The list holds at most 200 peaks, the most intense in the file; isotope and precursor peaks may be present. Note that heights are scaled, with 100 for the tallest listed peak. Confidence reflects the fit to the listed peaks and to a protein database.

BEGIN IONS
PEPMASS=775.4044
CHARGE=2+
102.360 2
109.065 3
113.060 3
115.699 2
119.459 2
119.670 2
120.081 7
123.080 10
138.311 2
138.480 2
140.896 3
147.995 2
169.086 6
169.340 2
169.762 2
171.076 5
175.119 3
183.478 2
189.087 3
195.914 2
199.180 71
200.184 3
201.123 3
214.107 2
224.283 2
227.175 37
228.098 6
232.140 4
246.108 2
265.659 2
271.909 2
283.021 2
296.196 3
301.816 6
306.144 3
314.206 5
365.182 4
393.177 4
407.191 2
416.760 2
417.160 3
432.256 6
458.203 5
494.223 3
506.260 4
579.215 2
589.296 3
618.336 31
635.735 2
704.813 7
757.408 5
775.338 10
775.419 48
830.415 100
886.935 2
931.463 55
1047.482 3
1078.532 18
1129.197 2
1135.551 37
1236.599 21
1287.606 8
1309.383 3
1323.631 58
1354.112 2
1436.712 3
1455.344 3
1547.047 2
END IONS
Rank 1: ILSTGFTPDWSLGR
Chance of being right: 0.99
Close rivals: -
Modified residues: none; Elemental formula: C71H108N18O21; Explained intensity: 72%; Backbone bonds with an ion: 11 of 13; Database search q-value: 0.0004; Taxon: Synechocystis sp.; Order not fixed by the main ion series: P8-D9, S11-L12
Labelled peaks: 175.119 [y1]; 232.140 [y2]; 432.256 [y4]; 618.336 [y5]; 830.415 [y7]; 931.463 [y8]; 1078.532 [y9]; 1135.551 [y10]; 1236.599 [y11]; 1323.631 [y12]; 1436.712 [y13]; 227.175 [b2]; 314.206 [b3]; 296.196 [b3-H2O]; 199.180 [a2]; 171.076 [internal-ST-H2O]; 189.087 [internal-ST]; 201.123 [internal-LS]; 228.098 [internal-STG-H2O]; 246.108 [internal-STG]; 306.144 [internal-TGF]; 393.177 [internal-STGF]; 407.191 [internal-TGFT]; 120.081 [imm(F)]; 200.184 [a2 13C]

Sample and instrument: The sample was prepared from Synechocystis sp. PCC 6803. Recorded for this sample: strain: PCC 6803 wild type; material: cells; genotype: wild type carrying rhamnose-inducible FLAG-tagged protein plasmid; medium: CD medium, high-density cultivation; time: 24 h after rhamnose induction; extract: anti-FLAG co-immunoprecipitation eluate. Protease used: trypsin. Acquisition instrument: Q Exactive HF. Processing: isotope clusters collapsed and converted to charge 1; other peaks left as measured.